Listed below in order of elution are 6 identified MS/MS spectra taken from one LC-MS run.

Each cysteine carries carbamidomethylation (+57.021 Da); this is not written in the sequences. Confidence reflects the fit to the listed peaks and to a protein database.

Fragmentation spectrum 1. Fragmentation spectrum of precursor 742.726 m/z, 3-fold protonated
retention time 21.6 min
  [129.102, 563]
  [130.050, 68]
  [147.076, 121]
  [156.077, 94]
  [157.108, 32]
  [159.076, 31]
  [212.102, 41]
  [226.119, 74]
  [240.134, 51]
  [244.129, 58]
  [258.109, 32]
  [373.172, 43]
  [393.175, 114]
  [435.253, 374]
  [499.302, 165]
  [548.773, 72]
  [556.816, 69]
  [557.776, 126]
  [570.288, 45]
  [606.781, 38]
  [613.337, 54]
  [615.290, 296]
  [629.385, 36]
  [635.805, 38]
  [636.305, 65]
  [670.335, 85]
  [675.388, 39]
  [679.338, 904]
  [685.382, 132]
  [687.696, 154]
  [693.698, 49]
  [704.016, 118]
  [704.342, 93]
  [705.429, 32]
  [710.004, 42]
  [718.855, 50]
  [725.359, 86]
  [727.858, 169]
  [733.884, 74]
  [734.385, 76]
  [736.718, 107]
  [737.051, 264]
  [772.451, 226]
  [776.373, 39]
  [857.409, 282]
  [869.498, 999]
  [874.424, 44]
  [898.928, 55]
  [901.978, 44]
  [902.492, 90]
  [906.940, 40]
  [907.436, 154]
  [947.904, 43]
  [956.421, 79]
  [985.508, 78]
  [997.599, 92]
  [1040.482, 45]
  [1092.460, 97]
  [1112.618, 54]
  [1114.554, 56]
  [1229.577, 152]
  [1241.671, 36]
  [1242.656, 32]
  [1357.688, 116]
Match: RQQSIEDKEDKPPPRQKF 90%
Modified residues: none | Share of listed intensity explained: 67% | Bonds covered: 8 of 17 | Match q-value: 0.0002 | From protein: Protein PRRC2B (PRRC2B, Q5JSZ5) | Position in protein: 477-494
Assigned peaks:
internal DK: 244.129
internal EDK: 373.172
y7²⁺: 435.253
y8²⁺: 499.302
b9-H2O²⁺: 548.773
y9²⁺: 556.816
b9²⁺: 557.776
b10-NH3²⁺: 606.781
b5: 613.337
b10²⁺: 615.290
b11-H2O²⁺: 670.335
y5: 675.388
b11²⁺: 679.338
y11²⁺: 685.382
b12-H2O²⁺: 718.855
b6-NH3: 725.359
b12²⁺: 727.858
y12-H2O²⁺: 733.884
y12-NH3²⁺: 734.385
p-H2O³⁺: 736.718
p-NH3³⁺: 737.051
y6: 772.451
b7: 857.409
y7: 869.498
b8: 985.508
y8: 997.599
y9: 1112.618
b9: 1114.554
b10: 1229.577
y10: 1241.671
b11: 1357.688

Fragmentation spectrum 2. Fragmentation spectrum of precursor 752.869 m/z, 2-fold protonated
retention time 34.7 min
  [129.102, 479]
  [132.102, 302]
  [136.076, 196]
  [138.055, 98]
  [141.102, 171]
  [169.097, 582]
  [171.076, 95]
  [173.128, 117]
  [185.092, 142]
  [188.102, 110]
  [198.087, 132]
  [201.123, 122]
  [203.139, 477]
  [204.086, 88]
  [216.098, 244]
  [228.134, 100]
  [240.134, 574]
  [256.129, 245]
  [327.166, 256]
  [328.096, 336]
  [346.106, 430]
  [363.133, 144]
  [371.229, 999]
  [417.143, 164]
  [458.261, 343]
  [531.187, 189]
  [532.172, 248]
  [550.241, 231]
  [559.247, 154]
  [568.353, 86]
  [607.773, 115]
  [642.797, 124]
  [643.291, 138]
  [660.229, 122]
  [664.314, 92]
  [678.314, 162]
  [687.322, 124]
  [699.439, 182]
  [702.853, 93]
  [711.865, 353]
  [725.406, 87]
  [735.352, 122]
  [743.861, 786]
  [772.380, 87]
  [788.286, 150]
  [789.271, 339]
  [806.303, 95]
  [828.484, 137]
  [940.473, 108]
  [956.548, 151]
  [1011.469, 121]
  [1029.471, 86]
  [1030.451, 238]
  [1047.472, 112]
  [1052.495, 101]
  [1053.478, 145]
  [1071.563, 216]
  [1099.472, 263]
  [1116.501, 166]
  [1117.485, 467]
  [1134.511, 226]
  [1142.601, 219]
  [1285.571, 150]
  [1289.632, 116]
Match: QSM[Oxidation]ADQEKISPAAL 99%
Modified residues: oxidation on M3 | Share of listed intensity explained: 77% | Bonds covered: 10 of 13 | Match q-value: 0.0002 | From protein: Pyrroline-5-carboxylate reductase 2 (PYCR2, Q96C36) | Position in protein: 269-282
Assigned peaks:
y1: 132.102
internal PA-CO: 141.102
internal PA: 169.097
internal IS-CO: 173.128
internal SP: 185.092
a2: 188.102
b2-H2O: 198.087
internal IS: 201.123
y2: 203.139
b2: 216.098
internal PAA: 240.134
internal SPA: 256.129
internal SPAA: 327.166
b3-NH3: 346.106
b3: 363.133
y4: 371.229
b4-NH3: 417.143
y5: 458.261
b5-H2O: 531.187
b5-NH3: 532.172
b10-NH3²⁺: 559.247
b11-NH3²⁺: 607.773
b12-H2O²⁺: 642.797
b12-NH3²⁺: 643.291
b6-NH3: 660.229
b13-H2O²⁺: 678.314
b13²⁺: 687.322
y7: 699.439
p-H2O²⁺: 743.861
b7-H2O: 788.286
b7-NH3: 789.271
b7: 806.303
y8: 828.484
y9: 956.548
b9-H2O: 1029.471
b9-NH3: 1030.451
b9: 1047.472
y10: 1071.563
b10-H2O: 1116.501
b10-NH3: 1117.485
b10: 1134.511
y11: 1142.601
b12-NH3: 1285.571
y12: 1289.632

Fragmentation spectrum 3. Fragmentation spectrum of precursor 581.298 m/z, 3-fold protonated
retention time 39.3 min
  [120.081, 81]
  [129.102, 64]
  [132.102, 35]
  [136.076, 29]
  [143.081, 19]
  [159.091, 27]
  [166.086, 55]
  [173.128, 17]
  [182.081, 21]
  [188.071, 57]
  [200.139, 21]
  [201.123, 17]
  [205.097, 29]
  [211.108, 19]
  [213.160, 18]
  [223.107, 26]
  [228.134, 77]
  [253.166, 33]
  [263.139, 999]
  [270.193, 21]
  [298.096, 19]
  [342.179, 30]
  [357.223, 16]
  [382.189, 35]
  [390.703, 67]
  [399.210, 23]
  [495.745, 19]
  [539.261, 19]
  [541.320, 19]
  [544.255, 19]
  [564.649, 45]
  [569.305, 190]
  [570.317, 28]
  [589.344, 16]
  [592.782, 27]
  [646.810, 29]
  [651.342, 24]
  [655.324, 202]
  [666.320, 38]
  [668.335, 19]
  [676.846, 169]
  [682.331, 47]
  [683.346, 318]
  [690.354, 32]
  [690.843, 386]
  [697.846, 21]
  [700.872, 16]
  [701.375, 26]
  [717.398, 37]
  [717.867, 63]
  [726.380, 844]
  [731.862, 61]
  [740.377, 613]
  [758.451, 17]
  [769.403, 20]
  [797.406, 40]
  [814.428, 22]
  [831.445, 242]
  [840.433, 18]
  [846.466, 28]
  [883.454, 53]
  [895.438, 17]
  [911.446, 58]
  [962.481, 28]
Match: LRSPDNPMNQRAVPF 99%
Modified residues: none | Share of listed intensity explained: 64% | Bonds covered: 12 of 14 | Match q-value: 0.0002 | From protein: Coiled-coil domain-containing protein 124 (CCDC124, Q96CT7) | Position in protein: 205-219
Assigned peaks:
F immonium: 120.081
y1: 166.086
b2-NH3: 253.166
y2: 263.139
b2: 270.193
b6²⁺: 342.179
b3: 357.223
b7-NH3²⁺: 382.189
b7²⁺: 390.703
internal NQR: 399.210
b5: 569.305
y5: 589.344
b11-NH3²⁺: 646.810
b11²⁺: 655.324
b6-NH3: 666.320
b12-NH3²⁺: 682.331
b6: 683.346
b12²⁺: 690.843
y6: 717.398
b13-NH3²⁺: 731.862
b13²⁺: 740.377
y7-NH3: 814.428
y7: 831.445
b8: 911.446
y8: 962.481

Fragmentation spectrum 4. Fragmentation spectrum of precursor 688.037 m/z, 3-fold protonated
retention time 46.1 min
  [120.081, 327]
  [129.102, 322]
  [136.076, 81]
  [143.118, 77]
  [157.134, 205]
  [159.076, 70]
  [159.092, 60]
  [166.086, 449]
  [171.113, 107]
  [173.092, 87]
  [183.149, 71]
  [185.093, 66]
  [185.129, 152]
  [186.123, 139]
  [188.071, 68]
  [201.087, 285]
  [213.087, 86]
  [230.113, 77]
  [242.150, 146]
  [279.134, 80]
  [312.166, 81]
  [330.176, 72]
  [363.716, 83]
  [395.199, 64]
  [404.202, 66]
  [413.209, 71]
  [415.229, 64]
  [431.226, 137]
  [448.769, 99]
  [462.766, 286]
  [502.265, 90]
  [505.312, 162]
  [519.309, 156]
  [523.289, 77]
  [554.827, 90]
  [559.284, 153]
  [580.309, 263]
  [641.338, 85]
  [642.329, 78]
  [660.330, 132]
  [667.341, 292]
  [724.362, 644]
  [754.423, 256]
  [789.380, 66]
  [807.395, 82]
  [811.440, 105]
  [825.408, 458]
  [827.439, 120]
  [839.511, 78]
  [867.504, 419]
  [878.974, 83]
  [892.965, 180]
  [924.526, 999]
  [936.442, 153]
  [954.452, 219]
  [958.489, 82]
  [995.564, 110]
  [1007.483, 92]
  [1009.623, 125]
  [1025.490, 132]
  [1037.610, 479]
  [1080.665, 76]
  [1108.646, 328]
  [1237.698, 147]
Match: ALQGRDIIGLAETGSGKTGAF 99%
Modified residues: none | Share of listed intensity explained: 74% | Bonds covered: 13 of 20 | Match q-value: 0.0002 | From protein: Probable ATP-dependent RNA helicase DDX47 (DDX47, Q9H0S4) | Position in protein: 58-78
Assigned peaks:
F immonium: 120.081
internal IG-CO: 143.118
a2: 157.134
internal TG: 159.076
y1: 166.086
internal IG: 171.113
internal AE-CO: 173.092
b2: 185.129
internal GK: 186.123
internal AE: 201.087
internal TGA: 230.113
internal LQ: 242.150
b6-H2O²⁺: 312.166
internal GSGK: 330.176
y9-H2O²⁺: 404.202
y9²⁺: 413.209
b9²⁺: 462.766
b10²⁺: 519.309
y5: 523.289
b11²⁺: 554.827
y6: 580.309
b6: 641.338
y7: 667.341
y8: 724.362
b7: 754.423
y9-H2O: 807.395
y9: 825.408
a8: 839.511
b8: 867.504
b9: 924.526
y10-H2O: 936.442
y10: 954.452
y11-H2O: 1007.483
y11: 1025.490
b10: 1037.610
b11: 1108.646
b12: 1237.698

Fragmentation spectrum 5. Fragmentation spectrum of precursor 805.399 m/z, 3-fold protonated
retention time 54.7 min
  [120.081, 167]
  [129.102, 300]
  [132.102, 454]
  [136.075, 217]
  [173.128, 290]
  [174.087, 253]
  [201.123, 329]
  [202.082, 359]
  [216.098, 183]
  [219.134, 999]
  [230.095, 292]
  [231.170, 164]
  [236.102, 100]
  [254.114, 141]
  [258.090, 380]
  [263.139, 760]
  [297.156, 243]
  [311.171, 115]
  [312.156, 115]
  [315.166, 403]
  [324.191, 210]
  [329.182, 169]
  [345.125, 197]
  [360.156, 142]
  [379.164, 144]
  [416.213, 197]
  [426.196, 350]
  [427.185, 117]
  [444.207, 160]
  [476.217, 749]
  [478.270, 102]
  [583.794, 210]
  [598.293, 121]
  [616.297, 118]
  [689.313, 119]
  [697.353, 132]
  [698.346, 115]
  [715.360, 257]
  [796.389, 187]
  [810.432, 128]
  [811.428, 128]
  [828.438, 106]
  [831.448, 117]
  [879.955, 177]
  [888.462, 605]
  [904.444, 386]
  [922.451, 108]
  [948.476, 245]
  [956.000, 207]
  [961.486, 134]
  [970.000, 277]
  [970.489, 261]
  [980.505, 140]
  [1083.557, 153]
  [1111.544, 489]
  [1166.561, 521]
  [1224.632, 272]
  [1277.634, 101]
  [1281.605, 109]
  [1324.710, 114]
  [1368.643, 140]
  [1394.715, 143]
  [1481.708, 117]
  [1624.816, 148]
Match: NSLTEAVLPKLHLDEDYPCSL 99%
Modified residues: only the fixed ones | Share of listed intensity explained: 46% | Bonds covered: 11 of 20 | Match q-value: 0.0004 | From protein: Protein NipSnap homolog 1 (NIPSNAP1, Q9BPW8) | Position in protein: 88-108
Assigned peaks:
y1: 132.102
Y immonium: 136.075
a2: 174.087
y2-H2O: 201.123
b2: 202.082
y2: 219.134
internal PC-CO: 230.095
internal PC: 258.090
b3-H2O: 297.156
b3: 315.166
internal PCS: 345.125
y3: 379.164
b4: 416.213
y4: 476.217
b6: 616.297
b7-H2O: 697.353
b7: 715.360
b8-H2O: 810.432
b8: 828.438
b16-NH3²⁺: 879.955
b16²⁺: 888.462
b17-NH3²⁺: 961.486
b17²⁺: 970.000

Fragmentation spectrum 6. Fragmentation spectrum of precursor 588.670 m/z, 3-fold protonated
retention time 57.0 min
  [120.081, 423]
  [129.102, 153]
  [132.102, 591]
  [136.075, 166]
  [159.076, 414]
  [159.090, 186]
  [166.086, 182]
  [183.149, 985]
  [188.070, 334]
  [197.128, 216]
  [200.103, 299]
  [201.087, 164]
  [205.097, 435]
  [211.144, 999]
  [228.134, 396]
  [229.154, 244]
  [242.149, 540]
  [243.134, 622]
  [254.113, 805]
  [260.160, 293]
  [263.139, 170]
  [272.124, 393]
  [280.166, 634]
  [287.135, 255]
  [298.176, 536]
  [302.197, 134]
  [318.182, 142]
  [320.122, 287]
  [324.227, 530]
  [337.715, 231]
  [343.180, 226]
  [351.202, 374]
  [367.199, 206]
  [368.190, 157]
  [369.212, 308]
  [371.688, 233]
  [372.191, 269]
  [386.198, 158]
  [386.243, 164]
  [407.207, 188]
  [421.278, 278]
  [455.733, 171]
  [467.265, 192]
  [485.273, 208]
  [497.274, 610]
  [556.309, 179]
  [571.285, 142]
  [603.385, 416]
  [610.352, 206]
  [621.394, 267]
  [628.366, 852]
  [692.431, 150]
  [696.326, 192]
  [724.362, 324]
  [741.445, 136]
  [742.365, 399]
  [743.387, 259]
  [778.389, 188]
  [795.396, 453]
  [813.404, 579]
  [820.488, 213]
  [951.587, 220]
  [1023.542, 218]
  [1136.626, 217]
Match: VQGTVAEGAPIIPISAQL 99%
Modified residues: none | Share of listed intensity explained: 49% | Bonds covered: 10 of 17 | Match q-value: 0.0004
Assigned peaks:
y1: 132.102
b2: 228.134
y2-H2O: 242.149
y2-NH3: 243.134
y2: 260.160
internal PIS-H2O: 280.166
internal QGT: 287.135
internal PIS: 298.176
internal PII: 324.227
b4-H2O: 368.190
internal PISA: 369.212
b4: 386.198
internal PIIP: 421.278
b5-H2O: 467.265
b5: 485.273
internal PISAQ: 497.274
b6: 556.309
y6-H2O: 610.352
internal PIIPIS: 621.394
y6: 628.366
b8-H2O: 724.362
y7: 741.445
b8: 742.365
b9-H2O: 795.396
b9: 813.404
y9: 951.587
b11: 1023.542
b12: 1136.626

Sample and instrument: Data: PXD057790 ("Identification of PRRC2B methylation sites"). This sample is of Homo sapiens origin. Experimental condition: strain: HEK 293T; extract: chymotrypsin digest. Enzyme: chymotrypsin. Note that the data were acquired on Q Exactive with HCD fragmentation.